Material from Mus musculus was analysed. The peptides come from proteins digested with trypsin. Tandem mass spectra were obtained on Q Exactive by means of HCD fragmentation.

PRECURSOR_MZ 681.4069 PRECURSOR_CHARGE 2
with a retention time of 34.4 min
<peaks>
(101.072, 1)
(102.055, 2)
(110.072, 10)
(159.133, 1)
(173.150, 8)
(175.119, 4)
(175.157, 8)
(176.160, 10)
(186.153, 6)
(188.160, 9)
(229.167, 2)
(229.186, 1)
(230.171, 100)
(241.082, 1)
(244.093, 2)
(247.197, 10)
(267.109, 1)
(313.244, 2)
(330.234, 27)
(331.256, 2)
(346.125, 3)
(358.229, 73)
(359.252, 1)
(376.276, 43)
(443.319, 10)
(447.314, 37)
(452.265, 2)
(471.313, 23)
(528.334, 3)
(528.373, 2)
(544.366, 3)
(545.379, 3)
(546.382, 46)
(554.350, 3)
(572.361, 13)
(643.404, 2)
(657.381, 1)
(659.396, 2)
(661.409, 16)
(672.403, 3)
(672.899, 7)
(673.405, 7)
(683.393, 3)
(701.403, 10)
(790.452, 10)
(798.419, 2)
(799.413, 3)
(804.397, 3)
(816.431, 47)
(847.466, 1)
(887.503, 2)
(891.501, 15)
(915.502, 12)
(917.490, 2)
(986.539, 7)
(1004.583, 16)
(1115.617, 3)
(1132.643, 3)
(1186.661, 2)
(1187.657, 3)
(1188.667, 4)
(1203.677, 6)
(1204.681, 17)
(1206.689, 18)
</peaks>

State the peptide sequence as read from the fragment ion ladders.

At charge 2+, a precursor m/z of 681.4069 gives a neutral mass of 1360.799 Da.

The y-ion series, read from the C-terminus, with a start of 19.018 (water plus a proton):
y1 376.276: +357.258 = K(+229.16)
y2 447.314: +71.038 = A
y3 546.382: +99.068 = V
y4 661.409: +115.027 = D
y5 790.452: +129.043 = E
y6 891.501: +101.049 = T
y7 1004.583: +113.082 = L/I
Intact peptide (MH+) less the final y ion: 357.22 = Q with the terminal +229.16

b series, read from the N-terminus, starting from a proton (1.007):
b1 358.229: +357.222 = Q with the terminal +229.16
b2 471.313: +113.084 = L/I
b3 572.361: +101.048 = T
b4 701.403: +129.042 = E
b5 816.431: +115.028 = D
b6 915.502: +99.071 = V
b7 986.539: +71.037 = A
Final b -> MH+ less water: 357.26 = K(+229.16)

The peptide assignment is (tmt)-QLTEDVAK(tmt), for which the calculated mass is 1360.797 Da. Caveat: nothing in these steps tells L from I.

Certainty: 0.99
Fragment assignments: 101.072 immonium Q, 102.055 immonium E, 230.171 intact tag, 330.234 a(1), 346.125 int TED, 358.229 b(1), 359.252 y(1)-NH3, 376.276 y(1), 443.319 a(2), 447.314 y(2), 471.313 b(2), 528.373 y(3)-H2O, 544.366 a(3), 546.382 y(3), 554.350 b(3)-H2O, 572.361 b(3), 643.404 y(4)-H2O, 661.409 y(4), 672.403 prec-H2O^2+, 672.899 prec-NH3^2+, 673.405 a(4), 683.393 b(4)-H2O, 701.403 b(4), 790.452 y(5), 798.419 b(5)-H2O, 816.431 b(5), 887.503 a(6), 891.501 y(6), 915.502 b(6), 986.539 b(7), 1004.583 y(7)